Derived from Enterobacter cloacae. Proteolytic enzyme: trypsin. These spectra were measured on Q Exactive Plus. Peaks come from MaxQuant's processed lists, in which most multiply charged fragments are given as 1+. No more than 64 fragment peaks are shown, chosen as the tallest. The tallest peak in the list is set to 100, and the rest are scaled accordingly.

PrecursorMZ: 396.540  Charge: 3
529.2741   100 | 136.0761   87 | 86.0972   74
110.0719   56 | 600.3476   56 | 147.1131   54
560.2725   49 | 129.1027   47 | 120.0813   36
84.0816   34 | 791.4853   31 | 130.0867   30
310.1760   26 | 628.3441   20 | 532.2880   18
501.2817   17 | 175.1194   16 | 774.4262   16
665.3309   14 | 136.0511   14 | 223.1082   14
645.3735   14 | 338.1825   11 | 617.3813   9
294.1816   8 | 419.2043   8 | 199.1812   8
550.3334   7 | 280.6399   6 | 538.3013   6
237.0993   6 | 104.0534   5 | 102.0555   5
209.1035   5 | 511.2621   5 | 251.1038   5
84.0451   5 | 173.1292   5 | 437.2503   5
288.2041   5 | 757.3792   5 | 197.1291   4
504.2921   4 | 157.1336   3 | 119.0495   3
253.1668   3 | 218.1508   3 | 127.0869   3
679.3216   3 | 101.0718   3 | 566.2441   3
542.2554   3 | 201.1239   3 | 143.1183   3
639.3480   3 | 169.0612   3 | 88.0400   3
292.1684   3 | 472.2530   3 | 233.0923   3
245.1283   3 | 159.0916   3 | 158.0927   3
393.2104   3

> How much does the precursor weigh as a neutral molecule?
Subtract 1.00728 from the m/z and multiply the result by 3: 1186.598 Da.

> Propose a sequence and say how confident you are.
LRDSGVYSYK 0.99

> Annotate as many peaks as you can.
84.0816 (immonium K-NH3) | 86.0972 (immonium L/I) | 88.0400 (immonium D) | 127.0869 (b2-NH3^2) | 129.1027 (y1-H2O) | 130.0867 (y1-NH3) | 136.0761 (immonium Y) | 147.1131 (y1) | 223.1082 (int. YS-CO) | 233.0923 (int. YS-H2O) | 251.1038 (int. YS) | 253.1668 (b2-NH3) | 280.6399 (y4^2) | 292.1684 (y2-H2O) | 310.1760 (y2) | 472.2530 (b4) | 501.2817 (a5) | 511.2621 (b5-H2O) | 529.2741 (b5) | 560.2725 (y4) | 600.3476 (a6) | 628.3441 (b6)

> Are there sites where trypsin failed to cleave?
n = 1; after R2.